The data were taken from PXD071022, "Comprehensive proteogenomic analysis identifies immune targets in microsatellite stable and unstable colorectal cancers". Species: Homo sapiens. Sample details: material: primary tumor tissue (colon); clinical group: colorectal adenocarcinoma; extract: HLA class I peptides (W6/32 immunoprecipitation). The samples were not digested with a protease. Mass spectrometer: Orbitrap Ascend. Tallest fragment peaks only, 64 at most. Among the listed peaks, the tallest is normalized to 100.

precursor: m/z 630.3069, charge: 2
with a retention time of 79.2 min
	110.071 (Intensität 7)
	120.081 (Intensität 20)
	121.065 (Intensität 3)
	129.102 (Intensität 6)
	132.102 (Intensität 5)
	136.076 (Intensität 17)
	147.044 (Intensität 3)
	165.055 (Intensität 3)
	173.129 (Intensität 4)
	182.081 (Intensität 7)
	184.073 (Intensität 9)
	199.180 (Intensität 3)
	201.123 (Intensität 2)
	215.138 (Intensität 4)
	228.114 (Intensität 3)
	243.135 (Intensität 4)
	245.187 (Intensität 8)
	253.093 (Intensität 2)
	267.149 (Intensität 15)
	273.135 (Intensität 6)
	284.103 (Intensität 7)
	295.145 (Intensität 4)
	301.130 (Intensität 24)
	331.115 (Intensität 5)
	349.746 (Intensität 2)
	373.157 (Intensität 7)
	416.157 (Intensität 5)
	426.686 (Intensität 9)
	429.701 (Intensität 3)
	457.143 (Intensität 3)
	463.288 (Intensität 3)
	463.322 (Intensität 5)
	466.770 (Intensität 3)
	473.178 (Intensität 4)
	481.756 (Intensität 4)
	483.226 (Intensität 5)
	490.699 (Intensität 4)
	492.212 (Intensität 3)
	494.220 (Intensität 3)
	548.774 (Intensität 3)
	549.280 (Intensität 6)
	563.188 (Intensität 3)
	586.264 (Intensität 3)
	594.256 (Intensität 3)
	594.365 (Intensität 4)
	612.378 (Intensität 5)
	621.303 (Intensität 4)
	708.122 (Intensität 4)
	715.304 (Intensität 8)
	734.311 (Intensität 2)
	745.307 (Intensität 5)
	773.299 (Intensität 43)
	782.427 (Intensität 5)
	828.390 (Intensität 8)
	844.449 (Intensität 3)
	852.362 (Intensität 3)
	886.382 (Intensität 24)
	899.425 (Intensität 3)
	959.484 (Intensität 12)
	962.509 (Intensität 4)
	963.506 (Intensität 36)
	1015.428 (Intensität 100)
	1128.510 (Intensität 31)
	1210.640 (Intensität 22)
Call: YHDYGHLELI
Chance of being right: 0.99
Modifications: none | Formula: C59H82N14O17 | Error: +0.8 ppm | Share of listed intensity explained: 54% | Backbone bonds with an ion: 7 of 9 | Protein: Beta-glucuronidase (GUSB, P08236)
Assignments: b8 = 1015.428 | b6 = 773.299 | b9 = 1128.510 | b7 = 886.382 | b2 = 301.130 | immonium Y = 136.076 | y8 = 959.484 | y2 = 245.187 | immonium H = 110.071 | a2 = 273.135 | y1 = 132.102 | b3 = 416.157 | a6 = 745.307 | int. HDYG = 473.178 | int. LE = 243.135 | precursor-H2O(2+) = 621.303 | int. LE-CO = 215.138 | y9(2+) = 548.774 | y7 = 844.449 | int. HD = 253.093